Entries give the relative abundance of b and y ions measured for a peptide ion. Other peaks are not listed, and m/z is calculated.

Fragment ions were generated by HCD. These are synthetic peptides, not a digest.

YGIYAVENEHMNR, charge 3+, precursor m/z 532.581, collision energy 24
175.119[1] "y1"
221.092[14] "b2"
279.134[1] "y4++"
334.176[12] "b3"
400.677[2] "y6++"
420.202[3] "y3"
465.198[6] "y7++"
497.239[1] "b4"
514.733[18] "y8++"
550.251[43] "y9++"
557.261[4] "y4"
568.277[1] "b5"
631.783[100] "y10++"
667.345[1] "b6"
686.304[1] "y5"
688.325[18] "y11++"
716.836[38] "y12++"
800.347[4] "y6"
929.389[6] "y7"
1028.458[3] "y8"
1099.495[2] "y9"
1262.558[1] "y10"

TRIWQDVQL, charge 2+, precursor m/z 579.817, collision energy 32
132.102[9] "y1"
258.156[5] "b2"
260.160[8] "y2"
343.193[3] "b5++"
371.240[4] "b3"
400.706[10] "b6++"
557.319[11] "b4"
685.378[12] "b5"
800.405[100] "b6"
899.473[34] "b7"
1027.532[12] "b8"

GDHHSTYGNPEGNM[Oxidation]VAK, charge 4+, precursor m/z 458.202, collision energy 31
147.113[12] "y1"
218.150[10] "y2"
289.652[1] "y5++"
310.115[3] "b3"
317.218[7] "y3"
318.130[4] "b6++"
318.163[2] "y6++"
399.662[10] "b7++"
418.171[4] "b12+++"
428.173[21] "b8++"
431.210[24] "y8++"
447.173[4] "b4"
464.254[3] "y4"
485.194[100] "b9++"
533.720[4] "b10++"
534.206[5] "b5"
578.297[5] "y5"
635.318[57] "y6"
764.361[5] "y7"
798.317[3] "b7"
855.338[9] "b8"
969.381[8] "b9"

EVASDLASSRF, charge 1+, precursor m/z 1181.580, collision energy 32
300.155[3] "b3"
387.187[4] "b4"
496.251[4] "y4"
502.214[7] "b5"
567.289[4] "y5"
615.298[8] "b6"
680.373[100] "y6"
686.336[9] "b7"
795.400[5] "y7"
953.469[6] "y9"
1016.501[24] "b10"
1052.537[15] "y10"

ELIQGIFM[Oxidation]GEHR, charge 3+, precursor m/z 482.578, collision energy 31
175.119[31] "y1"
243.134[45] "b2"
249.625[5] "y4++"
312.178[45] "y2"
323.142[19] "y5++"
356.218[3] "b3"
396.677[100] "y6++"
441.220[7] "y3"
453.219[15] "y7++"
481.729[92] "y8++"
498.242[98] "y4"
541.298[2] "b5"
545.759[32] "y9++"
602.301[16] "y10++"
645.277[55] "y5"
792.346[79] "y6"
905.430[9] "y7"
962.451[37] "y8"
1090.510[2] "y9"

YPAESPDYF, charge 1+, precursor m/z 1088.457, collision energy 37
166.086[10] "y1"
261.123[100] "b2"
329.150[56] "y2"
332.160[53] "b3"
444.177[4] "y3"
461.203[36] "b4"
541.229[30] "y4"
548.235[13] "b5"
628.261[6] "y5"
760.315[7] "b7"

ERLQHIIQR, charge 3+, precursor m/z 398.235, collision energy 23
175.119[15] "y1"
303.178[22] "y2"
332.680[71] "b5++"
333.706[12] "y5++"
389.222[31] "b6++"
416.262[100] "y3"
527.294[31] "b4"
529.346[39] "y4"
664.353[49] "b5"
666.405[9] "y5"

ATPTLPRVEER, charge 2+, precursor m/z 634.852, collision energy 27
173.092[7] "b2"
175.119[35] "y1"
304.162[100] "y2"
371.193[3] "b4"
393.217[5] "y6++"
449.759[3] "y7++"
532.273[4] "y4"
548.809[74] "y9++"
599.333[6] "y10++"
785.426[8] "y6"
898.510[3] "y7"
965.541[91] "b9"
1094.584[33] "b10"
1096.611[5] "y9"

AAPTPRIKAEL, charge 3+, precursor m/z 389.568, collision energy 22
132.102[1] "y1"
143.081[14] "b2"
240.134[1] "b3"
261.145[1] "y2"
332.182[1] "y3"
413.761[4] "y7++"
460.277[1] "y4"
464.285[3] "y8++"
512.811[100] "y9++"
548.330[5] "y10++"
573.361[1] "y5"
826.515[3] "y7"
927.562[1] "y8"

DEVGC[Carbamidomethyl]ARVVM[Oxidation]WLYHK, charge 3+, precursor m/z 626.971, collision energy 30
147.113[5] "y1"
245.077[72] "b2"
284.172[13] "y2"
344.145[4] "b3"
447.235[7] "y3"
496.755[1] "y7++"
560.319[3] "y4"
624.340[3] "y9++"
659.858[8] "y10++"
739.873[11] "y11++"
746.398[5] "y5"
768.384[100] "y12++"
817.918[61] "y13++"
887.404[4] "b8"
893.434[3] "y6"

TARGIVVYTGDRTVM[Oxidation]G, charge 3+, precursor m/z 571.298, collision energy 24
173.092[18] "b2"
223.075[39] "y2"
299.687[11] "b6++"
322.143[2] "y3"
329.193[2] "b3"
349.221[15] "b7++"
376.174[2] "y7++"
426.698[18] "y8++"
430.753[16] "b8++"
481.277[22] "b9++"
499.299[6] "b5"
508.229[22] "y9++"
579.292[5] "y5"
598.367[57] "b6"
645.352[6] "b12++"
694.319[13] "y6"
695.875[13] "b13++"
697.436[100] "b7"
745.410[87] "b14++"
751.340[73] "y7"
852.388[62] "y8"
860.499[32] "b8"
1015.451[27] "y9"

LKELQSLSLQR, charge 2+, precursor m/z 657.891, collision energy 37
175.119[25] "y1"
242.186[33] "b2"
303.178[7] "y2"
371.229[43] "b3"
416.262[7] "y3"
484.313[4] "b4"
503.294[25] "y4"
601.349[18] "y10++"
612.372[2] "b5"
616.378[19] "y5"
699.404[2] "b6"
703.410[67] "y6"
812.488[1] "b7"
831.468[63] "y7"
899.520[1] "b8"
944.552[69] "y8"
1073.595[100] "y9"
1201.690[4] "y10"

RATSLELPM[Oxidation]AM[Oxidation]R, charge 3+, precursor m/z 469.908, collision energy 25
175.119[1] "y1"
265.158[1] "b5++"
319.143[77] "y5++"
322.154[1] "y2"
329.193[1] "b3"
329.680[4] "b6++"
375.685[9] "y6++"
386.222[1] "b7++"
393.191[5] "y3"
416.225[8] "b4"
529.309[18] "b5"
540.227[6] "y4"
637.280[72] "y5"
658.352[100] "b6"
750.364[5] "y6"
771.436[33] "b7"
879.406[2] "y7"

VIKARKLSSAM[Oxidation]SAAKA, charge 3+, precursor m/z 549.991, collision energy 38
213.160[38] "b2"
218.150[99] "y2"
289.187[30] "y3"
360.224[9] "y4"
376.684[15] "y8++"
405.290[6] "b7++"
412.292[7] "b4"
447.256[15] "y5"
527.840[14] "b10++"
594.292[10] "y6"
601.358[17] "b11++"
618.840[7] "y12++"
644.874[24] "b12++"
654.359[29] "y13++"
665.329[8] "y7"
680.392[14] "b13++"
696.488[7] "b6"
715.911[16] "b14++"
718.406[100] "y14++"
752.361[17] "y8"
774.948[20] "y15++"
839.393[9] "y9"